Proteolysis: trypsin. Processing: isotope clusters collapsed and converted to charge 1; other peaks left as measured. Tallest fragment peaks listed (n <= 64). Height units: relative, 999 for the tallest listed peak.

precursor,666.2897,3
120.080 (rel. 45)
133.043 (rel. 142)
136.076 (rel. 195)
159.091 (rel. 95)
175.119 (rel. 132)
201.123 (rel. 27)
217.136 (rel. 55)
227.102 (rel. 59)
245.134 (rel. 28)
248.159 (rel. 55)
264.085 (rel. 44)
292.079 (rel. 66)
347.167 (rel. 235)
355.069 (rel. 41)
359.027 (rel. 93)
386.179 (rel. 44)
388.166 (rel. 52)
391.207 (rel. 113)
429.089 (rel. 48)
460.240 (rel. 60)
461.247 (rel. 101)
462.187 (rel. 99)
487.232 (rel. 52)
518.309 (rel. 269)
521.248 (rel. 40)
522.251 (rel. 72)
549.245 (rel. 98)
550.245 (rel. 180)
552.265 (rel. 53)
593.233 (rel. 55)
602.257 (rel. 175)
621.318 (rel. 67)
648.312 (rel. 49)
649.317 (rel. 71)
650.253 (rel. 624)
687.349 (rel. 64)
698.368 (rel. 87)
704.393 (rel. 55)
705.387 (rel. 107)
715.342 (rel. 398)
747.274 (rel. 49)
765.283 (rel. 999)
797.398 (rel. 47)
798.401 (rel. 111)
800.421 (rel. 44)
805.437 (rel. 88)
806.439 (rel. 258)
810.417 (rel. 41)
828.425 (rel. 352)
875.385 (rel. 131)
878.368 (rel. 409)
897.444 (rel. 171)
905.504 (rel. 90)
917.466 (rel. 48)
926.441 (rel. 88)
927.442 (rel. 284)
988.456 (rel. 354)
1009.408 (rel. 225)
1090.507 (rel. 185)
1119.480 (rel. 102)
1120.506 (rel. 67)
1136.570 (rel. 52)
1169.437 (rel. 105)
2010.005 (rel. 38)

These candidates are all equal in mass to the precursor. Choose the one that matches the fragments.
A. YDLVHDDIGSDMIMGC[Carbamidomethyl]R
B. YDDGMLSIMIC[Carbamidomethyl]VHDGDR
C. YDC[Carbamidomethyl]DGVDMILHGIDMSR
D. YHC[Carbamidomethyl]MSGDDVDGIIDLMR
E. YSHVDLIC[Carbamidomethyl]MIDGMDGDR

E (YSHVDLIC[Carbamidomethyl]MIDGMDGDR).

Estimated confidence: 99%
Peak annotations:
  175.119 y(1)
  347.167 y(3)
  593.233 y(5)
  650.253 y(6)
  765.283 y(7)
  878.368 y(8)
  1009.408 y(9)
  1169.437 y(10)
  388.166 b(3)
  487.232 b(4)
  602.257 b(5)
  715.342 b(6)
  828.425 b(7)
  988.456 b(8)
  747.274 y(7)-H2O
  810.417 b(7)-H2O
  687.349 a(6)
  217.136 int. MI-CO
  245.134 int. MI
  264.085 int. C[Carbamidomethyl]M-CO
  292.079 int. C[Carbamidomethyl]M
  133.043 Imm-C(cam)
  136.076 Imm-Y